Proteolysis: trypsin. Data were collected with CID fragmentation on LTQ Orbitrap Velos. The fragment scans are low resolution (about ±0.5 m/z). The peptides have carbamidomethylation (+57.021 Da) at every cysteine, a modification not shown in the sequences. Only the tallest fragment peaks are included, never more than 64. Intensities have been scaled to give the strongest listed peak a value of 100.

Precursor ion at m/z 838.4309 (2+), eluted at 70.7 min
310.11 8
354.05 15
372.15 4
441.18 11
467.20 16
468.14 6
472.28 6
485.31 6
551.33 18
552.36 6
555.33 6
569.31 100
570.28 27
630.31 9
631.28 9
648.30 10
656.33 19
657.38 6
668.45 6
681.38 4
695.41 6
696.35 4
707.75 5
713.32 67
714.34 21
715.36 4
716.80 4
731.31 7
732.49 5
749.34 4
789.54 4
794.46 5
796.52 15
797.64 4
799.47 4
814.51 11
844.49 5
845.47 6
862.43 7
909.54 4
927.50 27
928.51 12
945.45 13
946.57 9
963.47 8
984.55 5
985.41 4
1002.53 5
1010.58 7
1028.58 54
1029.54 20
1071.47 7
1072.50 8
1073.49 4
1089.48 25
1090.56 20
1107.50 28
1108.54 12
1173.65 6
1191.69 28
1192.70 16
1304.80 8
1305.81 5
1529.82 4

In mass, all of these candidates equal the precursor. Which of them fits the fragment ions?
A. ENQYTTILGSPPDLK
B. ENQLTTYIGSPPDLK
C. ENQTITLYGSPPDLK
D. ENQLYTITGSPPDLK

ENQLYTITGSPPDLK (D). The b and y ion matches total 10 for A, 13 for B, 11 for C and 18 for D.

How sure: almost certain, 99%
Fragment assignments: b(3)-H2O (354.05), b(3) (372.15), b(4)-H2O (467.20), y(4) (472.28), b(4) (485.31), y(5)-H2O (551.33), y(5) (569.31), y(5) 13C (570.28), b(5)-H2O (630.31), b(5)-NH3 (631.28), b(5) (648.30), y(6) (656.33), y(6) 13C (657.38), y(7)-H2O (695.41), y(7) (713.32), y(7) 13C (714.34), y(13)^2+ (716.80), b(6)-H2O (731.31), b(6) (749.34), y(8) (814.51), b(7)-H2O (844.49), b(7)-NH3 (845.47), b(7) (862.43), y(9)-H2O (909.54), y(9) (927.50), y(9) 13C (928.51), b(8)-H2O (945.45), b(8)-H2O 13C (946.57), b(8) (963.47), b(9)-H2O (1002.53), y(10)-H2O (1010.58), y(10) (1028.58), y(10) 13C (1029.54), b(10)-H2O (1089.48), b(10)-H2O 13C (1090.56), b(10) (1107.50), b(10) 13C (1108.54), y(11)-H2O (1173.65), y(11) (1191.69), y(11) 13C (1192.70), y(12) (1304.80), y(12) 13C (1305.81)